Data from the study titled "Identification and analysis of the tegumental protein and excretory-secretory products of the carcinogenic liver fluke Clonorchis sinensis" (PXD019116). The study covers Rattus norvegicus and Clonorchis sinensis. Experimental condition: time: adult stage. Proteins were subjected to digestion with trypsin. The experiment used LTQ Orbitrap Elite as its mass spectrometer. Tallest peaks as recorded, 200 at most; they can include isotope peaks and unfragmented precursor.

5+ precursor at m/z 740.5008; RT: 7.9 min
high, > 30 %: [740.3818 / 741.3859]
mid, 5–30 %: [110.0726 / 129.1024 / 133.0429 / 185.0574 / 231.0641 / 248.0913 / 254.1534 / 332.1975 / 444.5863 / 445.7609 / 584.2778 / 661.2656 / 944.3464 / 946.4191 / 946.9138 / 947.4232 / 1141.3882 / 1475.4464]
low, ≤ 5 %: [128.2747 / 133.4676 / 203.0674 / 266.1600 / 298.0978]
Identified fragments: 332.1975: y3 +GQK, 946.4191: y17 2+, 231.0641: b2 +DD, 129.1024: y1-H2O, 944.3464: b16-NH3 2+, 203.0674: a2, 110.0726: Imm-H, 133.0429: Imm-C(cam), 946.9138: y17 2+ iso1, 947.4232: y17 2+ iso2
Best candidate: DDC[Carbamidomethyl]PPAAHC[Carbamidomethyl]QDDC[Carbamidomethyl]HKPGVGPGHC[Carbamidomethyl]KDEC[Carbamidomethyl]HEGQK (confidence 60%); or other (confidence 40%)